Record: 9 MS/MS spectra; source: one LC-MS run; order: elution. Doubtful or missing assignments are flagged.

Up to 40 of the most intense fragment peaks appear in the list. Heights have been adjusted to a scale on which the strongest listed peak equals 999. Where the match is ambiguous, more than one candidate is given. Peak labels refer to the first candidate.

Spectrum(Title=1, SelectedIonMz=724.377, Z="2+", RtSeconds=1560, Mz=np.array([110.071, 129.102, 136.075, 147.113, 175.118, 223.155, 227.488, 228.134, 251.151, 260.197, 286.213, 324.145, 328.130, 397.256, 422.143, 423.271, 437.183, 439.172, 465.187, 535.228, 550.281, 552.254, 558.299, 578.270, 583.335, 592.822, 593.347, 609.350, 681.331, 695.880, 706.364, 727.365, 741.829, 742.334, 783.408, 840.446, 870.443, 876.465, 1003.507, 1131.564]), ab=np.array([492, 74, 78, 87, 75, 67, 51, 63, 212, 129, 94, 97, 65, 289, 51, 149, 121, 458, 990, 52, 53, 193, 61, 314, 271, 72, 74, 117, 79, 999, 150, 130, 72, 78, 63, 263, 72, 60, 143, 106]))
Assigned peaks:
| m/z | ion |
|---|---|
| 110.071 | imm H |
| 175.118 | y1 |
| 228.134 | b2 |
| 593.347 | y5 |
| 876.465 | y8 |
Putative peptide: NLALC[+57.0215]PAN[+0.9840]HAPLR - 0.30

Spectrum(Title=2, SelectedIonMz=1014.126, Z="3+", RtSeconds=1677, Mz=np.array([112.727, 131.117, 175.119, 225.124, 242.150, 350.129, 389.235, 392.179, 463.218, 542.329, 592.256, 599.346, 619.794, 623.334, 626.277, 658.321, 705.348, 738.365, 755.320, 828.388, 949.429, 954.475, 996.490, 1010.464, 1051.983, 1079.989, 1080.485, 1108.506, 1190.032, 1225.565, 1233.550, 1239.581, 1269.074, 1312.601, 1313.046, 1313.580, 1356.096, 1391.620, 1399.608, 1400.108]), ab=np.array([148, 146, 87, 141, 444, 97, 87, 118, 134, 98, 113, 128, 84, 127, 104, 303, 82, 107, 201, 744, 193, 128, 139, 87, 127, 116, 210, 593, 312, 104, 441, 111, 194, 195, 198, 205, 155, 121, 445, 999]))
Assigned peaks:
| m/z | ion |
|---|---|
| 175.119 | y1 |
| 225.124 | b2-NH3 |
| 242.150 | b2 |
| 619.794 | y12^2 |
| 949.429 | y19^2 |
| 1079.989 | y22^2 |
| 1080.485 | y22^2 iso1 |
| 1108.506 | b24^2 |
| 1190.032 | y24^2 |
| 1233.550 | y25^2 |
| 1269.074 | y26^2 |
| 1312.601 | y27^2 |
| 1313.580 | b15 |
| 1356.096 | y28^2 |
| 1399.608 | y29^2 |
| 1400.108 | y29^2 iso1 |
Putative peptide: LQSSSASYGGGFGGGSC[+57.0215]QLGGGRSISTC[+57.0215]STR at M+1 - 0.90
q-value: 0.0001

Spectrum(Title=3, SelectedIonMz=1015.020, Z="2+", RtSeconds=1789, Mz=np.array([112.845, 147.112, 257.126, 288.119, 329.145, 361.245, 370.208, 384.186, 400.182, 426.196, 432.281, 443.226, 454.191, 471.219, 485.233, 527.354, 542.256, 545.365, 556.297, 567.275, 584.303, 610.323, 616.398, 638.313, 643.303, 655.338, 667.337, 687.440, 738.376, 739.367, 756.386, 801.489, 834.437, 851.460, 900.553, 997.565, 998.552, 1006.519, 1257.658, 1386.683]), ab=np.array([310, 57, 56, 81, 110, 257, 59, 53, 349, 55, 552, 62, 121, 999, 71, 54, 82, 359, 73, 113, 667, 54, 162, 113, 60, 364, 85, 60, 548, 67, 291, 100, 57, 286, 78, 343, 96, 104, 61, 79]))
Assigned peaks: none made
Putative peptide: unidentified

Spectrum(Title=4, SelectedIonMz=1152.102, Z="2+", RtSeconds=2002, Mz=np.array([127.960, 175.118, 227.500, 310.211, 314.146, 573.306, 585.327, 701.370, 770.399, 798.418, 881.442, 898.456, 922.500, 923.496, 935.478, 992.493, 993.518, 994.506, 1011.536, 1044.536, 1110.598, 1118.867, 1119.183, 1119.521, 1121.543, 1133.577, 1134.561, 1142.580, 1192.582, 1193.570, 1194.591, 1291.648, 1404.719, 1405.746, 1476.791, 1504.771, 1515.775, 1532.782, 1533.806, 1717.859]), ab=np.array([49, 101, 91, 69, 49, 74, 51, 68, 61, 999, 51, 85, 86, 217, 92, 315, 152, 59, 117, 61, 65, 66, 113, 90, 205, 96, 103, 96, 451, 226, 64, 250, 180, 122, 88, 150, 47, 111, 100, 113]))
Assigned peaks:
| m/z | ion |
|---|---|
| 175.118 | y1 |
| 310.211 | b3-H2O |
| 314.146 | int(QGQ) |
| 573.306 | y6 |
| 585.327 | b5 |
| 701.370 | y8 |
| 770.399 | b7 |
| 798.418 | y9 |
| 881.442 | b8-NH3 |
| 898.456 | b8 |
| 935.478 | y10 |
| 992.493 | y11 |
| 993.518 | b20^2 |
| 994.506 | b9-NH3 |
| 1011.536 | b9 |
| 1044.536 | y21^2 |
| 1110.598 | b10 |
| 1121.543 | y12 |
| 1142.580 | prec-H2O^2 |
| 1192.582 | y13 |
| 1291.648 | y14 |
| 1404.719 | y15 |
| 1504.771 | b14 |
| 1515.775 | y16-NH3 |
| 1532.782 | y16 |
| 1717.859 | y18 |
Putative peptide: LTLEQGQQLVAEGHPGAGQAAAR at M+1 - 0.99
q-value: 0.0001

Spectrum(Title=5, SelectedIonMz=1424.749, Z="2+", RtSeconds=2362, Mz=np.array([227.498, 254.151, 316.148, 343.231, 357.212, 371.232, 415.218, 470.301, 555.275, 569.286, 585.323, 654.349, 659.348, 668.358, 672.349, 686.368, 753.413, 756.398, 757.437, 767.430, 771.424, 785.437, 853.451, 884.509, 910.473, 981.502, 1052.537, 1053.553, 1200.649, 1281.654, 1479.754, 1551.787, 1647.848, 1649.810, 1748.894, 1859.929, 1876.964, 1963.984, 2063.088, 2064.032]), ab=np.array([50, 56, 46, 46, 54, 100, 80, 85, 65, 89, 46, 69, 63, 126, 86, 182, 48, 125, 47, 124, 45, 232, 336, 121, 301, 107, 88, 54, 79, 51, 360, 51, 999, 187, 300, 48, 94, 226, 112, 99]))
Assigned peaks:
| m/z | ion |
|---|---|
| 254.151 | b3-H2O |
| 316.148 | int(VSE) |
| 343.231 | a4 |
| 357.212 | int(SAVV) |
| 371.232 | b4 |
| 415.218 | int(VVSE) |
| 470.301 | b5 |
| 659.348 | y6 |
| 668.358 | b7-H2O |
| 686.368 | b7 |
| 756.398 | y7 |
| 767.430 | b8-H2O |
| 785.437 | b8 |
| 853.451 | y8 |
| 884.509 | b9 |
| 910.473 | y9 |
| 981.502 | y10 |
| 1052.537 | y11 |
| 1200.649 | b12 |
| 1281.654 | y13 |
| 1479.754 | y15 |
| 1647.848 | y17 |
| 1748.894 | y18 |
| 1859.929 | y19-NH3 |
| 1876.964 | y19 |
| 1963.984 | y20 |
Putative peptide: LSAVVSEVVSQTPAPTTQAAGPPPSTAQR at M+1 - 0.99
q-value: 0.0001

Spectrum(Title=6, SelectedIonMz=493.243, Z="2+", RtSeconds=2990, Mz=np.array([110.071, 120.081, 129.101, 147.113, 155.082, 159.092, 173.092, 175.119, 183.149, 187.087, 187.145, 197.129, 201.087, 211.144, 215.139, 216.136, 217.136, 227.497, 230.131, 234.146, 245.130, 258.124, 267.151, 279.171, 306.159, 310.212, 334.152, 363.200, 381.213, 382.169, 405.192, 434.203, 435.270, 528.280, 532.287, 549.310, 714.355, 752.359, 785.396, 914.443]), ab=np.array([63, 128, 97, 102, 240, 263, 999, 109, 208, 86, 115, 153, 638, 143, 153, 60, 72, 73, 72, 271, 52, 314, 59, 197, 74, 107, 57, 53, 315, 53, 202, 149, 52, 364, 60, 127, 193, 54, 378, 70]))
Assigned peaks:
| m/z | ion |
|---|---|
| 120.081 | imm F |
| 129.101 | y1-H2O |
| 147.113 | y1 |
| 159.092 | imm W |
| 173.092 | a2 |
| 201.087 | b2 |
| 216.136 | y2-H2O |
| 230.131 | int(AW-CO) |
| 234.146 | y2 |
| 258.124 | int(AW) |
| 306.159 | int(WF-CO) |
| 334.152 | int(WF) |
| 363.200 | y3-H2O |
| 381.213 | y3 |
| 405.192 | int(AWF) |
| 528.280 | y4 |
| 714.355 | y5 |
| 785.396 | y6 |
| 914.443 | y7 |
Putative peptide: AEAWFFSK - 0.99
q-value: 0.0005; Termini: one end was not made by the enzyme

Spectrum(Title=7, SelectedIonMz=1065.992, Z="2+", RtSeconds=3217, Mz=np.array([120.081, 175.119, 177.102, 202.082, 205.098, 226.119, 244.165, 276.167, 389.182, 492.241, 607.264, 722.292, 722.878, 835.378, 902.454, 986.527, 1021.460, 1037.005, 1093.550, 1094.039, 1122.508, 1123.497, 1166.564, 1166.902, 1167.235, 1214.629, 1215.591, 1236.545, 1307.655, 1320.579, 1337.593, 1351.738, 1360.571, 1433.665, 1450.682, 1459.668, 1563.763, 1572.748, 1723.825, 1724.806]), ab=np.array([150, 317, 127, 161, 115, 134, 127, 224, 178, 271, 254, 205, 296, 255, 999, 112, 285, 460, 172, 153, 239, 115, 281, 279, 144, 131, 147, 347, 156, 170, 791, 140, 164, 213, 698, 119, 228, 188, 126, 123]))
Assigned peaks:
| m/z | ion |
|---|---|
| 120.081 | imm F |
| 175.119 | y1 |
| 177.102 | a2 |
| 205.098 | b2 |
| 389.182 | b4-H2O |
| 492.241 | y4 |
| 607.264 | y5 |
| 722.292 | y6 |
| 835.378 | y7 |
| 1021.460 | y8 |
| 1122.508 | y9 |
| 1236.545 | y10 |
| 1320.579 | y11-NH3 |
| 1337.593 | y11 |
| 1433.665 | y12-NH3 |
| 1450.682 | y12 |
| 1563.763 | y13 |
Putative peptide: GFTTC[+57.0215]ILTNTWLDDSTER at M+1 - 0.99
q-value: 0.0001

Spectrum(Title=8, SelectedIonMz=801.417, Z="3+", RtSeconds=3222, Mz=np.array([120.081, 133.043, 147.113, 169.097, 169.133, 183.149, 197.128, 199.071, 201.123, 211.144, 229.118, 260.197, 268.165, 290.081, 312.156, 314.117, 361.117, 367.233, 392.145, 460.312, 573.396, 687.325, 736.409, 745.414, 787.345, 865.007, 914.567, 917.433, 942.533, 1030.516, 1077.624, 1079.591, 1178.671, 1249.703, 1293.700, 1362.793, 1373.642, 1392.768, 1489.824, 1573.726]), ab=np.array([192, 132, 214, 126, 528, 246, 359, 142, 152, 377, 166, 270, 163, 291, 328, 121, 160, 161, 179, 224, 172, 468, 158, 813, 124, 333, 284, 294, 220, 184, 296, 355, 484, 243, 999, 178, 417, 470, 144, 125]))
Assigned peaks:
| m/z | ion |
|---|---|
| 133.043 | imm C(cam) |
| 314.117 | b3 |
| 865.007 | y16^2 |
| 942.533 | y8 |
| 1079.591 | y9 |
| 1178.671 | y10 |
| 1249.703 | y11 |
| 1362.793 | y12 |
Putative peptide: C[+39.9949]AVC[+57.0215]EAPAVVIAVHSQTIQIPR - 0.40

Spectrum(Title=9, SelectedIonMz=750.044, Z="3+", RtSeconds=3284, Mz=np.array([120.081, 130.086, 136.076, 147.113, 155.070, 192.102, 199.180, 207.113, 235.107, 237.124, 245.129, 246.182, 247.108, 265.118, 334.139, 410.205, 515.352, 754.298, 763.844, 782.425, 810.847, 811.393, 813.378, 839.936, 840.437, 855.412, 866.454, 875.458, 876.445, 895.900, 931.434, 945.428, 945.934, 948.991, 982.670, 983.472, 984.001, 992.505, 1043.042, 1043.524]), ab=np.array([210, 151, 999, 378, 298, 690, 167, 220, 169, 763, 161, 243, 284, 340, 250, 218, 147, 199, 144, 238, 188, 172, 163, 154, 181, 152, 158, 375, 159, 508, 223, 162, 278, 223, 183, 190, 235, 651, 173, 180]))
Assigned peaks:
| m/z | ion |
|---|---|
| 120.081 | imm F |
| 130.086 | y1-NH3 |
| 136.076 | imm Y |
| 147.113 | y1 |
| 207.113 | int(SF-CO) |
| 235.107 | int(SF) |
| 237.124 | a2 |
| 246.182 | y2 |
| 247.108 | b2-H2O |
| 265.118 | b2 |
| 334.139 | b3-H2O |
| 515.352 | y5 |
| 782.425 | y16^2 |
| 839.936 | y17^2 |
| 840.437 | y17^2 iso1 |
| 866.454 | y18-H2O^2 |
| 875.458 | y18^2 |
| 948.991 | y19^2 |
| 982.670 | y10 |
| 984.001 | y20-NH3^2 |
| 992.505 | y20^2 |
Putative peptide: YTSFADAASQADGLALIGVLVK + a calcium ion in place of two protons (+37.947 Da) (site open) - 0.40

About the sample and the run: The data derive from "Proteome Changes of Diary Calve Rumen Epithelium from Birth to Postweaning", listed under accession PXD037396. This one is from Bos taurus. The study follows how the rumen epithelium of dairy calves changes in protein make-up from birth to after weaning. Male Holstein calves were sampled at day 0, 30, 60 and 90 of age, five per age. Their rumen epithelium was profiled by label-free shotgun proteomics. Sample conditions: strain: Holstein; material: rumen epithelium. Protein digestion was performed with trypsin. Measured on Q Exactive HF (HCD).